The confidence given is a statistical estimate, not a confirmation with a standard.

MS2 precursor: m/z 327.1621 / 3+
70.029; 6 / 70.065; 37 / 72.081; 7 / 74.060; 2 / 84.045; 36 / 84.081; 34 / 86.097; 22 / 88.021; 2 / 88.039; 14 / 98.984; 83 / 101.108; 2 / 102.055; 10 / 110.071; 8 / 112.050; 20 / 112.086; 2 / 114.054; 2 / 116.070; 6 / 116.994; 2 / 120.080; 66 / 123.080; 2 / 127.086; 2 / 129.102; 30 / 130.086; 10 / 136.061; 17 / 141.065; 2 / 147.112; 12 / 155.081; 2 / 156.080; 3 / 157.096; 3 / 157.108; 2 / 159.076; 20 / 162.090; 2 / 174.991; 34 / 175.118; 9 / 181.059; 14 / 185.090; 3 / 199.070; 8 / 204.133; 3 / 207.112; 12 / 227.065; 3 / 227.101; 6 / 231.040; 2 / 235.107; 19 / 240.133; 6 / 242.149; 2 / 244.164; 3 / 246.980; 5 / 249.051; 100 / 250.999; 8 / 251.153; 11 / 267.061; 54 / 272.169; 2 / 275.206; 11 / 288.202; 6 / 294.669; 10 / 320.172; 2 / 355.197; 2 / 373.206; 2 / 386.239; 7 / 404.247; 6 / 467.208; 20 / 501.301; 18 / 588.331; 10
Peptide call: EDFSPEKK (0.99)
Chemical formula: C43H66N10O16 | Bonds covered: 5 of 7 | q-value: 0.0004 | Organism: Rattus norvegicus | Measured neutral mass: 978.464 Da | Stretches of unproven order: E1-F3
Fragment assignments: 70.07 Imm-P | 74.06 y1²⁺ | 84.05 Imm-E-H2O | 84.08 Imm-K-NH3 | 88.04 Imm-D | 101.11 Imm-K | 102.06 a1 | 120.08 Imm-F | 129.10 y1-H2O | 130.09 y1-NH3 | 147.11 y1 | 227.07 b2-H2O | 242.15 y4-H2O²⁺ | 251.15 y4²⁺ | 275.21 y2 | 294.67 y5²⁺ | 355.20 PEK internal | 386.24 y3-H2O | 404.25 y3 | 501.30 y4 | 588.33 y5

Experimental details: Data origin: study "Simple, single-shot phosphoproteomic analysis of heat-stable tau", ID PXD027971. Organisms in this study: Macaca mulatta and Rattus norvegicus. The study develops an antibody-free, single-shot LC-MS/MS method to profile phosphorylation across the whole heat-stable tau protein, first in young versus aged rat frontal cortex and then in rhesus macaque prefrontal cortex. Macaques of different ages, young (<18 years) and aged (>18 years), including an aged animal with known low tau phosphorylation, were analysed. Each sample was run as total lysate and after TiO2 phosphopeptide enrichment, using either DTT or TCEP reduction. Peptides were produced with trypsin as the protease. Spectra from Q Exactive.